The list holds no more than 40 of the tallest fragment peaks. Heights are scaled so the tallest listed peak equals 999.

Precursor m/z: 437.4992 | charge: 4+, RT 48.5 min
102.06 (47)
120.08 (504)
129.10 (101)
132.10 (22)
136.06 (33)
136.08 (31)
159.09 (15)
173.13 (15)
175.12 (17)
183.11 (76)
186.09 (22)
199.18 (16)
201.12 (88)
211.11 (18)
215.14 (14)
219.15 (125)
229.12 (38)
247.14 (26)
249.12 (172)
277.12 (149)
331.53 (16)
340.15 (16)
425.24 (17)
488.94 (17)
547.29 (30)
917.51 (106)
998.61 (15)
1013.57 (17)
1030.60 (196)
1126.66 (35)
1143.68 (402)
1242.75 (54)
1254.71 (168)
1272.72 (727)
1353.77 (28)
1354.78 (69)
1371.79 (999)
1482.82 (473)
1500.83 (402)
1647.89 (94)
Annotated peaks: 1371.79 (y11) | 1272.72 (y10) | 120.08 (F immonium) | 1482.82 (y12-H2O) | 1143.68 (y9) | 1500.83 (y12) | 1030.60 (y8) | 249.12 (int FE-CO) | 1254.71 (y10-H2O) | 277.12 (int FE) | 219.15 (a2) | 917.51 (y7) | 1647.89 (y13) | 201.12 (int EV-CO) | 102.06 (E immonium) | 229.12 (int EV) | 1126.66 (y9-NH3) | 547.29 (y4) | 1353.77 (y11-H2O) | 247.14 (b2) | 211.11 (int EV-H2O) | 1013.57 (y8-NH3)
Best candidate: VFEVELLKIERRSE
Reliability: confident
Calculated monoisotopic mass: 1745.9676 Da; Mass error: +0.1 ppm; Cleavages seen: 8 of 13; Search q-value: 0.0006; Protein: Peptidyl-prolyl cis-trans isomerase FKBP2 (Fkbp2, P45878); Organism: Mus musculus

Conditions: The sample comes from Mus musculus. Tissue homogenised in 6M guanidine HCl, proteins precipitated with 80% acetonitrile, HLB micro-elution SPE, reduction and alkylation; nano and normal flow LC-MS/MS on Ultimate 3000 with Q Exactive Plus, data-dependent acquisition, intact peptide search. Conditions of this sample: extract: 80% acetonitrile supernatant, HLB solid phase extraction, reduced and alkylated peptides. Which protease was used? None; the peptides were measured undigested.